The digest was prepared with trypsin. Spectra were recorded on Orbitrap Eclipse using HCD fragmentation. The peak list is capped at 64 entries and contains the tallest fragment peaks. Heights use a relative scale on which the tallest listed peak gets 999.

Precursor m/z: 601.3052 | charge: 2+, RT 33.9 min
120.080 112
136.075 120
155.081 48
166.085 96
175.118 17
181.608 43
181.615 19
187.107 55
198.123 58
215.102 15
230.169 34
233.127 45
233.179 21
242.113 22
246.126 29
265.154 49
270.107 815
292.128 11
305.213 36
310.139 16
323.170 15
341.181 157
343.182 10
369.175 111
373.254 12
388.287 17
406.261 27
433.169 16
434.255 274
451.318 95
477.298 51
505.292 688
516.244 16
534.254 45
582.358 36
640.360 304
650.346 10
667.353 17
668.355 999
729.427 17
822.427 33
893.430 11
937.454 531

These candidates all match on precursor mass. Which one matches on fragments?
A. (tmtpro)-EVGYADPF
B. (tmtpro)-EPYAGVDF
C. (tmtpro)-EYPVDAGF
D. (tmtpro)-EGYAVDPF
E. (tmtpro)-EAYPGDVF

E

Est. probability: 0.99
Labelled peaks: 120.080 (immonium F), 136.075 (immonium Y), 155.081 (PG internal), 166.085 (y(1)), 187.107 (DV-CO internal), 215.102 (DV internal), 265.154 (y(2)), 270.107 (PGD internal), 305.213 (intact tag), 369.175 (PGDV internal), 406.261 (a(1)), 433.169 (YPGD internal), 434.255 (b(1)), 477.298 (a(2)), 505.292 (b(2)), 516.244 (y(5)-H2O), 534.254 (y(5)), 640.360 (a(3)), 650.346 (b(3)-H2O), 668.355 (b(3)), 822.427 (b(5)), 937.454 (b(6))